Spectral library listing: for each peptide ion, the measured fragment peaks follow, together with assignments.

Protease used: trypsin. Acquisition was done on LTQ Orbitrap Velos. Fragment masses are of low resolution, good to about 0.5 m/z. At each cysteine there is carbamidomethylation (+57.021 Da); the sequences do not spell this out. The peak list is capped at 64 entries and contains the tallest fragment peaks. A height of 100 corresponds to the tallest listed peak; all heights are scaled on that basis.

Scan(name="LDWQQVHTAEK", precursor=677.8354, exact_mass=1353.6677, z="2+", ms2=[(315.19, 6), (347.22, 7, "y3"), (448.31, 18, "y4"), (449.30, 8), (487.40, 5), (541.27, 8), (543.30, 6, "b4"), (554.68, 6), (555.49, 14), (558.11, 7), (559.22, 8), (560.30, 5), (564.02, 96, "y9(2+)"), (564.93, 17), (566.22, 7), (567.28, 7, "y5-H2O"), (576.32, 5), (581.46, 14), (585.37, 26, "y5"), (586.38, 8, "y5 isotope"), (613.58, 6), (616.05, 20), (616.97, 7), (621.57, 14, "y10(2+)"), (622.64, 5), (631.77, 8), (632.55, 10), (634.53, 11), (635.55, 8), (642.37, 6), (643.53, 5), (647.59, 5), (651.60, 5), (655.58, 5), (656.57, 7), (657.53, 5), (659.58, 15), (660.54, 28), (661.48, 19), (662.40, 6), (666.70, 13), (667.44, 17, "y6-NH3"), (668.76, 48, "parent-H2O(2+)"), (669.57, 50), (670.54, 10), (684.39, 10, "y6"), (730.11, 85), (731.01, 21), (770.42, 8, "b6"), (787.13, 18), (788.10, 7), (812.44, 22, "y7"), (813.46, 7, "y7 isotope"), (830.62, 51), (831.55, 17), (895.09, 9), (907.48, 12, "b7"), (908.51, 7, "b7 isotope"), (914.65, 7), (923.66, 100), (924.56, 36), (940.51, 9, "y8"), (941.54, 5, "y8 isotope"), (1208.56, 9, "b10")])
How sure: 99%

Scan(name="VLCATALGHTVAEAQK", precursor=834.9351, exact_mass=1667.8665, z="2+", ms2=[(346.25, 14, "y3"), (373.18, 7, "b3"), (475.30, 9, "y4"), (546.32, 23, "y5"), (591.27, 31), (598.30, 19, "b6-H2O"), (613.49, 11, "y12(2+)"), (616.33, 16, "b6"), (617.35, 7, "b6 isotope"), (645.38, 13, "y6"), (648.87, 7, "y13(2+)"), (711.43, 15, "b7-H2O"), (720.49, 7), (729.11, 59, "y14(2+)"), (730.09, 14), (746.41, 23, "y7"), (747.43, 10, "y7 isotope"), (768.50, 10, "b8-H2O"), (780.44, 9), (781.65, 7), (785.62, 15, "y15(2+)"), (786.54, 8), (789.57, 8), (790.42, 12), (791.41, 16), (794.43, 7), (799.40, 7), (808.49, 6), (812.18, 9), (813.18, 10), (815.75, 13), (816.55, 40), (817.51, 33), (818.42, 8), (825.10, 47), (826.07, 38), (883.47, 26, "y8"), (884.46, 11, "y8 isotope"), (922.48, 10, "y9-H2O"), (923.51, 18, "b9"), (940.48, 100, "y9"), (941.46, 42, "y9 isotope"), (942.53, 12), (1024.54, 12, "b10"), (1053.56, 44, "y10"), (1054.55, 28, "y10 isotope"), (1105.58, 11, "b11-H2O"), (1106.57, 7), (1123.55, 15, "b11"), (1124.60, 32, "y11"), (1125.59, 20, "y11 isotope"), (1194.48, 14), (1195.63, 8), (1225.64, 23, "y12"), (1226.60, 11, "y12 isotope"), (1296.73, 9, "y13"), (1297.66, 8, "y13 isotope"), (1323.68, 24, "b13"), (1324.67, 13, "b13 isotope"), (1325.67, 7), (1394.71, 13, "b14"), (1395.67, 10, "b14 isotope"), (1522.73, 8, "b15"), (1523.74, 8, "b15 isotope")])
How sure: 99%

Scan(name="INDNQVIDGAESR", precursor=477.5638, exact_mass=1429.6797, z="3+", ms2=[(229.12, 5), (231.15, 6), (262.18, 8, "y2"), (317.73, 15, "y6(2+)"), (328.50, 6), (332.20, 6), (342.80, 28, "b6(2+)"), (365.31, 11), (374.34, 20, "y7(2+)"), (375.29, 5), (385.21, 5), (391.29, 22, "y3"), (392.39, 6, "y3 isotope"), (399.37, 67, "b7(2+)"), (423.63, 7), (432.28, 12), (433.32, 9), (440.62, 6), (446.55, 5), (447.40, 7), (448.45, 8), (449.39, 5), (450.32, 5), (451.57, 5), (454.58, 6), (456.85, 27, "b8(2+)"), (458.42, 17), (459.45, 19), (460.38, 14), (461.34, 6), (462.39, 15, "y4"), (463.44, 6, "y4 isotope"), (464.56, 9), (465.59, 16), (466.40, 5), (467.86, 100), (468.91, 32), (470.02, 6), (511.68, 5), (519.32, 27, "y5"), (520.64, 16), (521.39, 8), (585.27, 27, "b5"), (586.40, 7, "b5 isotope"), (593.58, 5), (613.53, 16), (614.48, 6), (616.34, 9, "y6-H2O"), (617.53, 6), (621.57, 16), (622.44, 10), (634.32, 69, "y6"), (635.35, 17, "y6 isotope"), (652.41, 5), (667.37, 7, "b6-NH3"), (683.72, 6), (684.40, 47, "b6"), (685.37, 12, "b6 isotope"), (722.45, 8), (729.38, 16, "y7-H2O"), (730.38, 5), (739.45, 5), (747.42, 17, "y7"), (797.37, 9, "b7")])
How sure: 99%

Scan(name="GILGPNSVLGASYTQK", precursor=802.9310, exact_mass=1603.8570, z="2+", ms2=[(376.20, 11, "y3"), (539.32, 16, "y4"), (624.49, 6), (626.33, 46, "y5"), (627.32, 14, "y5 isotope"), (632.98, 37, "y12(2+)"), (639.30, 6, "b7"), (652.52, 9), (661.51, 66, "y13(2+)"), (662.45, 10), (697.39, 14, "y6"), (698.35, 9), (703.43, 7), (709.57, 10), (714.33, 7), (718.08, 100, "y14(2+)"), (718.97, 21), (720.32, 15, "b8-H2O"), (721.39, 20, "b8-NH3"), (722.44, 9, "b8-NH3 isotope"), (738.43, 23, "b8"), (739.41, 10, "b8 isotope"), (754.35, 66, "y7"), (755.35, 27, "y7 isotope"), (756.46, 7), (758.50, 6), (759.48, 7), (774.18, 6), (775.34, 6), (776.59, 7), (781.17, 7), (782.16, 8), (784.60, 21), (785.58, 30), (786.56, 9), (793.63, 43, "parent-H2O(2+)"), (794.58, 15), (833.53, 8, "b9-H2O"), (834.46, 14, "b9-NH3"), (851.46, 20, "b9"), (852.51, 8, "b9 isotope"), (867.41, 64, "y8"), (868.43, 29, "y8 isotope"), (869.41, 8), (908.49, 8, "b10"), (959.59, 6), (961.53, 10, "b11-H2O"), (962.57, 8, "b11-H2O isotope"), (966.49, 13, "y9"), (967.48, 8, "y9 isotope"), (979.52, 19, "b11"), (980.54, 11, "b11 isotope"), (1053.52, 12, "y10"), (1054.50, 7, "y10 isotope"), (1066.57, 8, "b12"), (1157.55, 8), (1158.57, 7), (1176.59, 12), (1177.59, 8), (1229.67, 7, "b13"), (1264.56, 18, "y12"), (1265.58, 14, "y12 isotope"), (1321.62, 20, "y13"), (1322.65, 13, "y13 isotope")])
How sure: 99%